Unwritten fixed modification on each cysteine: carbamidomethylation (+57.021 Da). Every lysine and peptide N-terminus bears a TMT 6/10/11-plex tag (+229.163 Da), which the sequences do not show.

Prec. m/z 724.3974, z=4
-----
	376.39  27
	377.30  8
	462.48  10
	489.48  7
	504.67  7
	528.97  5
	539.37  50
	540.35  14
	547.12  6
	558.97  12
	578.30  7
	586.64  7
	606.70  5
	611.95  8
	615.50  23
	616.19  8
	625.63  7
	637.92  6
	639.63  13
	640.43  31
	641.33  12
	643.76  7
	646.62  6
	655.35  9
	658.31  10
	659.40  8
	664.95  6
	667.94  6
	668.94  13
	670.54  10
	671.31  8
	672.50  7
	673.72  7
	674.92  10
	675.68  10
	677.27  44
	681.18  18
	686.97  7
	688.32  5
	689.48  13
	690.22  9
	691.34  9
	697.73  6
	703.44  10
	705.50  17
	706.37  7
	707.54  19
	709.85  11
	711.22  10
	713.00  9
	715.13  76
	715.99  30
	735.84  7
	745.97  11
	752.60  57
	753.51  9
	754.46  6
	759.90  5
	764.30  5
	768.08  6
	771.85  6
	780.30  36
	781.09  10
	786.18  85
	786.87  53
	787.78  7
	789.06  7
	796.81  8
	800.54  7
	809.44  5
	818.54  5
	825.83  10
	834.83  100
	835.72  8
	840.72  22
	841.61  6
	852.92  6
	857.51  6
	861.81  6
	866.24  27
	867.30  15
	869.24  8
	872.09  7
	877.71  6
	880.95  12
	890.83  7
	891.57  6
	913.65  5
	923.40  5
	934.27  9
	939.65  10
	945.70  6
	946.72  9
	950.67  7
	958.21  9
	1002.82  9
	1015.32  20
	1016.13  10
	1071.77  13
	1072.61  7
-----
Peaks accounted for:
376.39,y1
539.37,y2
640.43,y3
462.48,y6++
639.63,y10++
768.08,y12++
946.72,y15++
558.97,b7++
681.18,b9++
866.24,b12++
958.21,b14++
1015.32,b16++
677.27,b16+++
1071.77,b17++
786.18,b19+++
715.13,b17+++ or y17+++
752.60,b4 or b18+++
377.30,y1 isotope
540.35,y2 isotope
641.33,y3 isotope
Peptide matches:
#1 HQEQHNIPFPCLLAGGLLTYK - very strong
Mods: only the fixed ones
Chemical formula: C127[13C]8H210N32[15N]2O34S
Error: -2.5 ppm
Matched intensity: 39%
Residues the ladder does not order: H1-N6, P8-F9, P10-C11, L13-A14

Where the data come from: The biological material was derived from Homo sapiens. Cleavage enzyme: trypsin. Instrument used: Orbitrap Fusion Lumos. Fragmentation used: CID. Fragments were measured at unit resolution, so match them within 0.5 m/z.